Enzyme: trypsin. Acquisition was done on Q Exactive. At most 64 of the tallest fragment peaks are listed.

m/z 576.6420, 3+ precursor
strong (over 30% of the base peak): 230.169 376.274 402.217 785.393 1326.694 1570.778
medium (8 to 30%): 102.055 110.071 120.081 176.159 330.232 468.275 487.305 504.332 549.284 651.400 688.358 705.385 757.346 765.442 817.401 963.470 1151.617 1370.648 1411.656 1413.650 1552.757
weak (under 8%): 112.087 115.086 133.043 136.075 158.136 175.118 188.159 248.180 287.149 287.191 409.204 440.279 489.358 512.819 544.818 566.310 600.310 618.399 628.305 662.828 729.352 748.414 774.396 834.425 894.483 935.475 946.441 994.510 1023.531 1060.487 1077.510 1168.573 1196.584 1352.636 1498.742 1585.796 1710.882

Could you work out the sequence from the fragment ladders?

Charge 3+ and m/z 576.6420 put the neutral mass of the precursor at 1726.904 Da.

The y series goes from the C-terminus, and its starting value is water plus a proton (19.018):
y1 376.274: +357.256 = K(+229.16)
y2 504.332: +128.058 = Q
y3 651.400: +147.068 = F
y4 765.442: +114.042 = N
y5 894.483: +129.041 = E
y6 1023.531: +129.048 = E
y8 1326.694: +303.163 = a gap that could be F + R
MH+ - last y ion: 401.22 = a gap that could be D + G, after taking off the terminal +229.16

b ions, from the N-terminus, starting at a proton (1.007):
b1 287.191: +286.184 = G with the terminal +229.16
b2 402.217: +115.026 = D
b3 549.284: +147.067 = F
b4 705.385: +156.101 = R
b5 834.425: +129.040 = E
b6 963.470: +129.045 = E
b7 1077.510: +114.040 = N
b9 1352.636: +275.126 = a gap that could be F + Q
MH+ less water exceeds the last b ion by 357.26, corresponding to K(+229.16)

Assigned peptide [+229.1629]-GDFREENFQK[+229.1629], theoretical mass 1726.904 Da.

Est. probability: 0.99
Fragment assignments: 376.274 (y1), 504.332 (y2), 651.400 (y3), 765.442 (y4), 894.483 (y5), 1023.531 (y6), 1326.694 (y8), 287.191 (b1), 402.217 (b2), 549.284 (b3), 705.385 (b4), 834.425 (b5), 963.470 (b6), 1077.510 (b7), 1352.636 (b9), 487.305 (y2-NH3), 748.414 (y4-NH3), 688.358 (b4-NH3), 817.401 (b5-NH3), 409.204 (b5-NH3++), 946.441 (b6-NH3), 1060.487 (b7-NH3), 935.475 (a6), 102.055 (immonium E), 112.087 (immonium R-NH3), 120.081 (immonium F), 230.169 (tag ion)